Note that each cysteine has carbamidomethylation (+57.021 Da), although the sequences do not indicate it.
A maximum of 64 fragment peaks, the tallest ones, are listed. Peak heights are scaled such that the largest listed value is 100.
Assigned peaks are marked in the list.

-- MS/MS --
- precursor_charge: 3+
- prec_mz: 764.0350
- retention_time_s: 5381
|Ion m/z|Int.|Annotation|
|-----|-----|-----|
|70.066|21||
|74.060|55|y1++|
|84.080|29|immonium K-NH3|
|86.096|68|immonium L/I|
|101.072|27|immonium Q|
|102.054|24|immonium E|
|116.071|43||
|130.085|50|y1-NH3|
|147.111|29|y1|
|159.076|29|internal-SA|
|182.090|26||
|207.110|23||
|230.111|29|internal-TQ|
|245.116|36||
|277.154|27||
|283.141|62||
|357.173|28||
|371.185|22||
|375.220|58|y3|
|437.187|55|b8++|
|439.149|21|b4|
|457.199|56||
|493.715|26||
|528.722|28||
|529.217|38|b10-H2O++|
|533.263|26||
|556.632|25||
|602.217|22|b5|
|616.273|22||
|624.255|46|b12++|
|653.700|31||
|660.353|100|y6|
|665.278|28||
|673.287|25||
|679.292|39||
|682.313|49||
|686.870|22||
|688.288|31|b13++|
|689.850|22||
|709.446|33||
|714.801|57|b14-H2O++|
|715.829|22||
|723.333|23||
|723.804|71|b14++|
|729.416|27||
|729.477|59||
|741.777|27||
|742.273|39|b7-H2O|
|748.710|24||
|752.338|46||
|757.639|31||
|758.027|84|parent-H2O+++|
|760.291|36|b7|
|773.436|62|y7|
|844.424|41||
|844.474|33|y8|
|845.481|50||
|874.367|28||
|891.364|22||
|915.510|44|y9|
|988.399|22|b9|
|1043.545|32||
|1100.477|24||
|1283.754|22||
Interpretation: HGES(+27.99)YSALDSATQAAIADVVEK
Match probability: 45%
Other contenders: (+27.99)-HGESYSALDSATQAAIADVVEK (35%)
The peaks do not settle the modification site.

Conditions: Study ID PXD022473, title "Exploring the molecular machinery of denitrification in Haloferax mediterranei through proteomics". The sample is from Haloferax mediterranei ATCC 33500. Sample details: strain: R-4 (ATCC 33500); material: membrane fraction (detergent micelles); genotype: wild type; treatment: anaerobic with 50 mM nitrate (denitrifying); time: 6 days anaerobic incubation; medium: 20% salt water with 0.5% yeast extract; extract: Triton X-100 solubilised membrane proteins; method: reversed-phase peptide LC, positive ESI QTOF, Auto MS/MS. Proteins were subjected to digestion with trypsin. Peptides were fragmented with CID.